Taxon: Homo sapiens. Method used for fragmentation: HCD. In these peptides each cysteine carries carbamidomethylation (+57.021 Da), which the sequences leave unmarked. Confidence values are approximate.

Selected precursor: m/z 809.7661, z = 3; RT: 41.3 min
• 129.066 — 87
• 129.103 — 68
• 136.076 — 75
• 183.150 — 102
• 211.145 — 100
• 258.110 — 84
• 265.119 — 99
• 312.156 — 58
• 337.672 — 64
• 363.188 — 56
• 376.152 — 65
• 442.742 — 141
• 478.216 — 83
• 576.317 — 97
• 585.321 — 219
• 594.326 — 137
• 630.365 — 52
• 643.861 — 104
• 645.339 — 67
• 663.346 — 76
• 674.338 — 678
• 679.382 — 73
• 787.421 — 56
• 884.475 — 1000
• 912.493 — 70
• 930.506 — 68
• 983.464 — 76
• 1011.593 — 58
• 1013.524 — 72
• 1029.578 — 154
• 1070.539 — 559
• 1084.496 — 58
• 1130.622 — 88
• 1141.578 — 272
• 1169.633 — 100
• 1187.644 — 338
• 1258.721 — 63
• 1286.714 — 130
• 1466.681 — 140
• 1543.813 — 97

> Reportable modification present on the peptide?
The answer is no.

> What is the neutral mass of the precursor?
(m/z − 1.00728) × 3 = 2426.276 Da.

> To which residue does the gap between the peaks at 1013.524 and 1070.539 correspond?
The gap equals 57.015 and corresponds to glycine (G), which has a residue mass of 57.021.

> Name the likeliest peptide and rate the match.
EYTIRPLGVTGVAGEPLPVDSEK
How sure: high

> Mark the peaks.
363.188,y3
478.216,y4
674.338,y6
337.672,y6^2
787.421,y7
884.475,y8
442.742,y8^2
1013.524,y9
1070.539,y10
1141.578,y11
663.346,b5
930.506,b8
1029.578,b9
1130.622,b10
1187.644,b11
594.326,b11^2
1286.714,b12
643.861,b12^2
679.382,b13^2
1543.813,b15
129.103,y1-18
376.152,b3-18
645.339,b5-18
912.493,b8-18
1169.633,b11-18
585.321,b11-18^2
265.119,a2
1258.721,a12
129.066,internal AG
183.150,internal PL-28
211.145,internal PL
258.110,internal AGE
312.156,internal PVD
136.076,Y immonium